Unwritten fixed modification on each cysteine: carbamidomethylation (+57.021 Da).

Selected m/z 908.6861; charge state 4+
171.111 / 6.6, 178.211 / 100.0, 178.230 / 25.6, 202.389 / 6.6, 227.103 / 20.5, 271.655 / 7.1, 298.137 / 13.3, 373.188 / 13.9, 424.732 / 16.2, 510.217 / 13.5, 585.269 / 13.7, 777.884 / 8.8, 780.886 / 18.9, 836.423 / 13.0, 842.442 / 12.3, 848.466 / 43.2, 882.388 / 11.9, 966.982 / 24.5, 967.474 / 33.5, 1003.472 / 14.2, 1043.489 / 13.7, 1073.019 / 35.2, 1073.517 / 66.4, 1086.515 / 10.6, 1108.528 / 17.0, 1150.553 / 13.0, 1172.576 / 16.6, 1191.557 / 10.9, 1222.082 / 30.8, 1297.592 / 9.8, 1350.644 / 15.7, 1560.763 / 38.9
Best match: STPVSQLGSADFPEAPDPFQPLGADSGDPFQSK[GG]K, probability 0.45 / STPVSQLGSADFPEAPDPFQPLGADSGDPFQSKK[GG], probability 0.15
Positional isomers that this scan does not fully resolve.
Interpreted peaks, taking the likeliest candidate:
171.111 / 6.6 [none], 178.211 / 100.0 [none], 178.230 / 25.6 [none], 202.389 / 6.6 [none], 227.103 / 20.5 [none], 271.655 / 7.1 [none], 298.137 / 13.3 [int(PEA)], 373.188 / 13.9 [int(PFQ)], 424.732 / 16.2 [y6++], 510.217 / 13.5 [int(PEAPD)], 585.269 / 13.7 [int(PDPFQ)], 777.884 / 8.8 [none], 780.886 / 18.9 [y14++], 836.423 / 13.0 [none], 842.442 / 12.3 [none], 848.466 / 43.2 [y6], 882.388 / 11.9 [none], 966.982 / 24.5 [y17++], 967.474 / 33.5 [none], 1003.472 / 14.2 [y8-NH3], 1043.489 / 13.7 [b11], 1073.019 / 35.2 [y19++], 1073.517 / 66.4 [y19++ 13C], 1086.515 / 10.6 [none], 1108.528 / 17.0 [y20++], 1150.553 / 13.0 [none], 1172.576 / 16.6 [b12-H2O], 1191.557 / 10.9 [none], 1222.082 / 30.8 [none], 1297.592 / 9.8 [none], 1350.644 / 15.7 [y12], 1560.763 / 38.9 [y14]

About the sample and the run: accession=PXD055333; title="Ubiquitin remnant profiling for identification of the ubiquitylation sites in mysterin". Origin (species): Homo sapiens. Recorded for this sample: strain: HEK293T; material: cells; genotype: mysterin RING finger and ATPase mutant (H4014N/K2426A/K2775A) overexpression; extract: K-ε-GG ubiquitin remnant peptide enrichment. Proteins were digested with trypsin. Mass spectrometer Orbitrap Fusion Lumos, fragmentation HCD.